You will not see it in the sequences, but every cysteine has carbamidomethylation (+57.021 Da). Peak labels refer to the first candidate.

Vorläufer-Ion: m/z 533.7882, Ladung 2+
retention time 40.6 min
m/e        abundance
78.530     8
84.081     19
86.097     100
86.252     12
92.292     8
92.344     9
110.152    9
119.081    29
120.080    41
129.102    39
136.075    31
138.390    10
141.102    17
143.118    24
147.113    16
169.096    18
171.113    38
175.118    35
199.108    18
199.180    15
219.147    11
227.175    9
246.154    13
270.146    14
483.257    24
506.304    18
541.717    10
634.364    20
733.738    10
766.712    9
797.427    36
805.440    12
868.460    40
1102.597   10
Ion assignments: imm(L/I) = 86.097; imm(F) = 120.080; imm(Y) = 136.075; PA-CO internal = 141.102; PA internal = 169.096; a2 = 171.113; y1 = 175.118; b2 = 199.108; y2 = 246.154; b3 = 270.146; y8²⁺ = 483.257; y4 = 506.304; y5 = 634.364; y6 = 797.427; y7 = 868.460
Candidate: TPAYQFIAR
Posterior probability: 0.99
Also possible: none found
Modifications: none
Formula: C50H75N13O13
Theoretical neutral mass: 1065.5607 Da
Mass error: +1.0 ppm
Backbone bonds with an ion: 7 of 8
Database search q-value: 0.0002
Protein: Nucleoporin Nup159/Nup146 N-terminal domain-containing protein (ASPBRDRAFT_111806, A0A1L9V1Y5)
Location: 319-327
Taxon: Aspergillus brasiliensis
Stretches of unproven order: F6-I7

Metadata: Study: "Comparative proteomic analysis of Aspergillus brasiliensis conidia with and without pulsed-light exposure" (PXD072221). Taxonomy: Aspergillus brasiliensis CBS 101740. enzyme=trypsin. Acquisition was done on Q Exactive HF.